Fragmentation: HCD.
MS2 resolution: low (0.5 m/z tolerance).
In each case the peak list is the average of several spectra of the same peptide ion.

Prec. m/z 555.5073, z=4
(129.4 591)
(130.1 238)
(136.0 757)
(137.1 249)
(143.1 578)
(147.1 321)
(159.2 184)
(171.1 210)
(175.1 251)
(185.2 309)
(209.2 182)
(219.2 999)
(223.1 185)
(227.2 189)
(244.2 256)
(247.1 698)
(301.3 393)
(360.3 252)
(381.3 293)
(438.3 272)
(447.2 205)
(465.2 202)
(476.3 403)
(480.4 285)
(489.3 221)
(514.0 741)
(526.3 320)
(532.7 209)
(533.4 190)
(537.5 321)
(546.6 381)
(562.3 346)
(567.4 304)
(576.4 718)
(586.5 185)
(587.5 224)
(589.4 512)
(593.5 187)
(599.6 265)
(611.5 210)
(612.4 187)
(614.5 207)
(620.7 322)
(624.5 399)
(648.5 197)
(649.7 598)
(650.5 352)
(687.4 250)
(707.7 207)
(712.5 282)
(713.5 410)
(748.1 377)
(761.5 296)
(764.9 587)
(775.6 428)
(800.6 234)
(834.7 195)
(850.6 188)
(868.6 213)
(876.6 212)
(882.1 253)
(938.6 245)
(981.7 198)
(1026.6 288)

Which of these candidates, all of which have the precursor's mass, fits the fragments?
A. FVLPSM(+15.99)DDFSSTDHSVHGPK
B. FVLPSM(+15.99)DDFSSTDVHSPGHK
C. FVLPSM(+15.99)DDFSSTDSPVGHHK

A, which is FVLPSM(+15.99)DDFSSTDHSVHGPK. Matched b and y ions per candidate: 21 for A, 17 for B and 15 for C.

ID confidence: near certain
Labelled peaks: 147.1 [y1] | 244.2 [y2] | 301.3 [y3] | 438.3 [y4] | 537.5 [y5] | 624.5 [y6] | 761.5 [y7] | 381.3 [y7++] | 876.6 [y8] | 489.3 [y9++] | 576.4 [y11++] | 649.7 [y12++] | 707.7 [y13++] | 764.9 [y14++] | 882.1 [y16++] | 620.7 [y17+++] | 247.1 [b2] | 360.3 [b3] | 130.1 [y1-NH3] | 227.2 [y2-NH3] | 219.2 [a2]